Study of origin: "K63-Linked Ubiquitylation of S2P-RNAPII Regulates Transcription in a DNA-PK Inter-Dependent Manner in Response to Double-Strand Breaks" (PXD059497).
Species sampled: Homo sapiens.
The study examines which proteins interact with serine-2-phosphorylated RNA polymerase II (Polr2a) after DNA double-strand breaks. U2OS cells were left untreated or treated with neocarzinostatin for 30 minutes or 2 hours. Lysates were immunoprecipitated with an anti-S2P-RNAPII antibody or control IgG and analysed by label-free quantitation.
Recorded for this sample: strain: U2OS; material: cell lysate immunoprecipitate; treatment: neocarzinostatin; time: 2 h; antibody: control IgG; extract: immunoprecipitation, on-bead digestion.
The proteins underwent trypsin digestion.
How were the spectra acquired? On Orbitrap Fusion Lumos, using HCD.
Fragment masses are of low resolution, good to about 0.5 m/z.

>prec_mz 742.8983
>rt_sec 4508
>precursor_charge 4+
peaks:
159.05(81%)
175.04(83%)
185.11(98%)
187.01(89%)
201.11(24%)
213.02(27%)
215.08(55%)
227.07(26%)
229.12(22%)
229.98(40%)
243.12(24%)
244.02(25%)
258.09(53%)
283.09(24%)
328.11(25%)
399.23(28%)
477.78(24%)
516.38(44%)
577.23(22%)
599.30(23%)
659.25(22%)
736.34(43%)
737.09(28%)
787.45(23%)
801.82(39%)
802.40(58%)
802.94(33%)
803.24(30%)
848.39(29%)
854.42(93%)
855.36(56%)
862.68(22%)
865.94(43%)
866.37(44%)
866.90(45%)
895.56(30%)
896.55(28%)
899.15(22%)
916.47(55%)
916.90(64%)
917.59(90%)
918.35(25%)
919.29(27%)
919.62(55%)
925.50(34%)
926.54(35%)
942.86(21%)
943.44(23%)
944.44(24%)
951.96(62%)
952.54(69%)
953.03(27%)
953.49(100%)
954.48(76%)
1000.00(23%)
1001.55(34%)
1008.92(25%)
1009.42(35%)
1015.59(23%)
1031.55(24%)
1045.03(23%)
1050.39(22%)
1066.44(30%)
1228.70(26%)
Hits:
1. DVDGRTPLVLATQMSRPTIC[Carbamidomethyl]QLLIDR (confidence 99%)
Mods: carbamidomethylation on C20 | Calculated monoisotopic mass: 2967.5634 Da | Backbone bonds with an ion: 12 of 25 | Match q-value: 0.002 | From protein: Uveal autoantigen with coiled-coil domains and ankyrin repeats (UACA, Q9BZF9) | Protein positions: 164-189 | Protein's organism: Homo sapiens | Order not fixed by the main ion series: D1-V2, D3-L8, M14-R16, T18-I19, C20-L22, L23-D25
Fragment matches: b9 = 953.49; b8 = 854.42; y7 = 917.59; a2 = 187.01; y1 = 175.04; b9 isotope = 954.48; y15^2+ = 916.90; y16^2+ = 951.96; y13^2+ = 802.40; b8 isotope = 855.36; b2 = 215.08; b17^2+ = 919.62; y14^2+ = 866.37; y4 = 516.38; b10 = 1066.44; y10 = 1228.70; y17^2+ = 1008.92; y16-NH3^2+ or y16-H2O^2+ = 943.44; y17-NH3^2+ or y17-H2O^2+ = 1000.00